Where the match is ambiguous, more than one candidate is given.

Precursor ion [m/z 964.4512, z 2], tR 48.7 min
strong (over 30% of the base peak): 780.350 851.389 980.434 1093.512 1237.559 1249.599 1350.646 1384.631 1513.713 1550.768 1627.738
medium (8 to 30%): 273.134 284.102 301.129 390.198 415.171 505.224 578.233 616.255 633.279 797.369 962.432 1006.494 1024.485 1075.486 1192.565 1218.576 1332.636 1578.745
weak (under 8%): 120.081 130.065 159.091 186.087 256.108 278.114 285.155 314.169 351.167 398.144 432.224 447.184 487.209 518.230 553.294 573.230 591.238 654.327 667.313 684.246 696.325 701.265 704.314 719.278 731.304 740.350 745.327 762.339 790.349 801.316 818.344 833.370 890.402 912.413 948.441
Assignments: {"120.081": "imm(F)", "159.091": "imm(W)", "273.134": "a2", "278.114": "internal-NY", "284.102": "b2-NH3", "301.129": "b2", "314.169": "internal-IEA", "390.198": "y4", "398.144": "b3-NH3", "415.171": "b3", "487.209": "y5-H2O", "505.224": "y5", "578.233": "b4", "616.255": "y6-NH3", "633.279": "y6", "667.313": "y13-NH3(2+)", "719.278": "b6-NH3", "762.339": "y7-H2O", "780.350": "y7", "818.344": "b7-NH3", "833.370": "y8-H2O", "851.389": "y8", "948.441": "b8", "962.432": "y9-H2O", "980.434": "y9", "1093.512": "y10", "1192.565": "y11", "1249.599": "y12", "1332.636": "y13-H2O", "1350.646": "y13", "1513.713": "y14", "1627.738": "y15"}
First choice: NWNYTGVIEAFQN[+0.9840]GEGK
ID confidence: secure, 99%
Modifications: deamidation on N13 | Elemental formula: C86H122N22O29 | Error: +6.8 ppm | Share of listed intensity explained: 72% | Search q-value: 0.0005 | Residues whose order the peaks leave open: N1-W2, G14-K17

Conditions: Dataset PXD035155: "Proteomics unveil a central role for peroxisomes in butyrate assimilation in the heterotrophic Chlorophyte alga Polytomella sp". The sample analysed here came from Polytomella sp. SAG 198.80. Sample details: strain: SAG 198.80; material: cells; medium: HBP medium with butyrate (1 gC/L); time: exponential growth phase. The sample was digested using trypsin. Recorded on Q Exactive HF.